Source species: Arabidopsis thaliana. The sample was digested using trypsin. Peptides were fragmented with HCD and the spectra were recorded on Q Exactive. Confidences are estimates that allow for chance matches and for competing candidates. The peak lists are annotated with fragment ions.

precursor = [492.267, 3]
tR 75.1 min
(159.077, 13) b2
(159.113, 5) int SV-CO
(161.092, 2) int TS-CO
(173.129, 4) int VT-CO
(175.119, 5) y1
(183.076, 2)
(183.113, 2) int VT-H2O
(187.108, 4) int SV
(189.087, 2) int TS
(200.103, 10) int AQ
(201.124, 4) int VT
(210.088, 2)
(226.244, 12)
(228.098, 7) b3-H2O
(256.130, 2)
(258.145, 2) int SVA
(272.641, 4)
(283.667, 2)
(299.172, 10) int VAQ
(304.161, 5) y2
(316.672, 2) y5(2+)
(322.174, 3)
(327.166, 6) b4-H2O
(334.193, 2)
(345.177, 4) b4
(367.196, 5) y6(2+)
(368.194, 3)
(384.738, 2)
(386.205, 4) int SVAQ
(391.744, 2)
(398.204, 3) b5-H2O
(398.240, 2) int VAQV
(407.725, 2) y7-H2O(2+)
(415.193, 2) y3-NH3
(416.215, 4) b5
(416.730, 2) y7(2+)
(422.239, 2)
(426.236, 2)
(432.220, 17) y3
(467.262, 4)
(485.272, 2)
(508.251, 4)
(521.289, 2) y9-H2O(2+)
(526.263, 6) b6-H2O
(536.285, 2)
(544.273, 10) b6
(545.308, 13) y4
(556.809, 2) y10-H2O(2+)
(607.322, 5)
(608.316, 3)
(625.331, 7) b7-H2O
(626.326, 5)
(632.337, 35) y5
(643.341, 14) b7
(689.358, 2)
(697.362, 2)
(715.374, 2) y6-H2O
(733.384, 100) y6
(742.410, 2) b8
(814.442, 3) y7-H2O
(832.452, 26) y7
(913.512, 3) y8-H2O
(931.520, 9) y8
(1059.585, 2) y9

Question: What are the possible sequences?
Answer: ASSVAQVVTSLQER
Est. probability: 99%